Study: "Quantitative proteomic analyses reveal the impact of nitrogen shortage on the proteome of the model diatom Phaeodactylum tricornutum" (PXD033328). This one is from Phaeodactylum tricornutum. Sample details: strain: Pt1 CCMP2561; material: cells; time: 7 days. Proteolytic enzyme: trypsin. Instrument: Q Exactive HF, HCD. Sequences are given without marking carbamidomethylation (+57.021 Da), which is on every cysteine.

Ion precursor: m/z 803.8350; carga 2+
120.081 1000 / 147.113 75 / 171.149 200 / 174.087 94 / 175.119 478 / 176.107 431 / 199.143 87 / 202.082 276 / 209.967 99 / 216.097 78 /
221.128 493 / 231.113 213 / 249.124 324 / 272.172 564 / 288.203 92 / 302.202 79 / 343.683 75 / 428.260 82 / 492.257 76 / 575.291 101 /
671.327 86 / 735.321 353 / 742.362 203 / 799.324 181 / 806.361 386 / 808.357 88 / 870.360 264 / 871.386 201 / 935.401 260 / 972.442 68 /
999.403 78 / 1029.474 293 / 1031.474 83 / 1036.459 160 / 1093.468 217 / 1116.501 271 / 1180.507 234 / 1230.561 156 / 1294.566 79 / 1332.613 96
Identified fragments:
175.119  y1 +R
288.203  y2 +I
492.257  y4 +GM[Oxidation]
799.324  y6 +CM[Oxidation]
870.360  y7 +A
999.403  y8 +E
249.124  b2 +FT
428.260  y4-CH4SO
735.321  y6-CH4SO
806.361  y7-CH4SO
935.401  y8-CH4SO
1036.459  y9-CH4SO
1093.468  y10-CH4SO
1180.507  y11-CH4SO
231.113  b2-H2O
221.128  a2
120.081  imm(F)
Interpretation: FTNSGTEACM[Oxidation]GM[Oxidation]IR
ID confidence: 99%
Other possibilities: none
Modifications: oxidation on M10 and oxidation on M12 | Error: -1.9 ppm | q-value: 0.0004 | Organism: Phaeodactylum tricornutum | Observed mass: 1605.655 Da | Order not shown by the fragments: F1-T2, N3-T6, C9-M10, G11-M12